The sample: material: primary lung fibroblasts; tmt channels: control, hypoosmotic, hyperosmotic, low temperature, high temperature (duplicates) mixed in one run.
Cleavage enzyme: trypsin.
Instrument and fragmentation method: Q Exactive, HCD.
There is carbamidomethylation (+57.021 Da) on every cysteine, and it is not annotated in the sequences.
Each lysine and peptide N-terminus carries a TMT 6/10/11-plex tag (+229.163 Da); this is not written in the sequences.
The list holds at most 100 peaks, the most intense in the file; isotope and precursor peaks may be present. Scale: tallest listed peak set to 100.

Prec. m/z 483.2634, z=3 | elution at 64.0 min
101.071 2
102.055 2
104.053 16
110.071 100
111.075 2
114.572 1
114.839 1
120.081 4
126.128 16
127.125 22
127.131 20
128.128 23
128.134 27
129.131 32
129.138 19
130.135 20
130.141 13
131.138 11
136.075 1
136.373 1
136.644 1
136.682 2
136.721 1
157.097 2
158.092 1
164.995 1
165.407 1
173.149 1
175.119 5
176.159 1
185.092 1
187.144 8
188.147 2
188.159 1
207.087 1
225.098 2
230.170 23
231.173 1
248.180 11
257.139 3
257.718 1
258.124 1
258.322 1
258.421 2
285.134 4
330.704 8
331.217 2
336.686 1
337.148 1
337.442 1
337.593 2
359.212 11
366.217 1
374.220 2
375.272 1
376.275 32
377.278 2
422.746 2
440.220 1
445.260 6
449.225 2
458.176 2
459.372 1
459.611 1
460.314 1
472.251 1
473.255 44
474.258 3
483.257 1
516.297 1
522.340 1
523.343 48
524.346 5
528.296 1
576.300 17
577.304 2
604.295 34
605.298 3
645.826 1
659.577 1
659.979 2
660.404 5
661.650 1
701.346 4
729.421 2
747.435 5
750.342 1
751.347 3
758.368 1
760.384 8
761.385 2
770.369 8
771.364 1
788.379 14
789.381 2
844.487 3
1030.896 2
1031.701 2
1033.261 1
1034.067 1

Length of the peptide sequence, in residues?
Residue count: 8.

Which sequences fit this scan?
ENMPSHFK, probability 99%

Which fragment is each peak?
102.055 immonium E; 104.053 immonium M; 110.071 immonium H; 111.075 immonium H iso1; 120.081 immonium F; 126.128 tag reporter; 127.125 tag reporter; 127.131 tag reporter; 128.128 tag reporter; 128.134 tag reporter; 129.131 tag reporter; 129.138 tag reporter; 130.135 tag reporter; 130.141 tag reporter; 131.138 tag reporter; 157.097 int(PS-CO); 185.092 int(PS); 207.087 int(SH-H2O); 225.098 int(SH); 230.170 whole tag; 231.173 whole tag iso1; 257.139 int(HF-CO); 285.134 int(HF); 330.704 y3^2; 331.217 a1; 359.212 b1; 374.220 y4^2; 376.275 y1; 377.278 y1 iso1; 422.746 y5^2; 445.260 a2; 473.255 b2; 474.258 b2 iso1; 523.343 y2; 524.346 y2 iso1; 576.300 a3; 577.304 a3 iso1; 604.295 b3; 605.298 b3 iso1; 660.404 y3; 701.346 b4; 729.421 y4-H2O; 747.435 y4; 760.384 a5; 761.385 a5 iso1; 770.369 b5-H2O; 788.379 b5; 789.381 b5 iso1; 844.487 y5